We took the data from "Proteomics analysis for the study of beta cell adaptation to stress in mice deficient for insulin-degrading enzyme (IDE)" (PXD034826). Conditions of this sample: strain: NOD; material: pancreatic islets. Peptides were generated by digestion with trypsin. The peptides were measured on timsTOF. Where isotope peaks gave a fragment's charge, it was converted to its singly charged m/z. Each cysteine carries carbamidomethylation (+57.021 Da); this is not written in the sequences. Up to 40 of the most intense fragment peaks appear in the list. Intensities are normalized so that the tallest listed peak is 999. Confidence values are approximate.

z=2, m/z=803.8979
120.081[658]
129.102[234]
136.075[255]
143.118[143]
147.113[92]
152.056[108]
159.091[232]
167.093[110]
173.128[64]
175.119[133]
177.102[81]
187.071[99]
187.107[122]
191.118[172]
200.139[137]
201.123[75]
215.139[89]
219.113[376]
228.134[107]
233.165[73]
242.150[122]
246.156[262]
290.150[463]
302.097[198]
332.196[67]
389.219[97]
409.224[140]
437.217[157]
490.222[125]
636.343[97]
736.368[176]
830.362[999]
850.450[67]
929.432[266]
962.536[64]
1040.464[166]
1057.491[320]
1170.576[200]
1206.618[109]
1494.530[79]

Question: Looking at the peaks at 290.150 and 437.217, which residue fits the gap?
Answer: Gap: 147.067 | Match: phenylalanine (F) | Residue mass: 147.068

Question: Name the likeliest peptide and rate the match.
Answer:
1. AFAFIQVPQDEDAR (99%)

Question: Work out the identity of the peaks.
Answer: 120.081: imm. F; 175.119: y1; 187.071: DA internal; 191.118: a2; 200.139: QV-28 internal; 219.113: b2; 228.134: QV internal; 242.150: IQ internal; 246.156: y2; 290.150: b3; 332.196: AFI internal; 389.219: FIQ internal; 409.224: a4; 437.217: b4; 490.222: y4; 830.362: y7; 929.432: y8; 1040.464: y9-17; 1057.491: y9; 1170.576: y10

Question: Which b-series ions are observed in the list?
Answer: b2, b3 and b4.